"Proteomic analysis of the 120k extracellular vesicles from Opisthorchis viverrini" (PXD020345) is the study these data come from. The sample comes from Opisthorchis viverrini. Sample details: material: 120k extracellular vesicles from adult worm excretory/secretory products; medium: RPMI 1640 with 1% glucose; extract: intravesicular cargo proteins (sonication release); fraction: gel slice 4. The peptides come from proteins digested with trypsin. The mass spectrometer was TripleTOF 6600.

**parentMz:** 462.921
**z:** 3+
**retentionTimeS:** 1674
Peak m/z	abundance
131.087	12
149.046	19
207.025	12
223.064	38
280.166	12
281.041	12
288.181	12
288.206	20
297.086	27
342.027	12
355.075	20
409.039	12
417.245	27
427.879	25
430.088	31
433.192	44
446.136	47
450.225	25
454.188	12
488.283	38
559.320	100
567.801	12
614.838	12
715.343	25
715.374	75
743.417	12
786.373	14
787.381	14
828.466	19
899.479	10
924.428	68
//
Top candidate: SADKLEALAAELR, 0.99
Modifications: none
Calculated monoisotopic mass: 1385.7514 Da
Source protein: Uncharacterized protein (T265_15999, A0A074YUS3)
Protein positions: 78-90
Order not shown by the fragments: S1-A2, D3-E6, L12-R13
Assigned peaks: 131.087 -> a2, 280.166 -> y5²⁺, 288.206 -> y2, 417.245 -> y3, 488.283 -> y4, 559.320 -> y5, 614.838 -> y11²⁺, 715.374 -> b7, 743.417 -> y7, 828.466 -> b8, 899.479 -> b9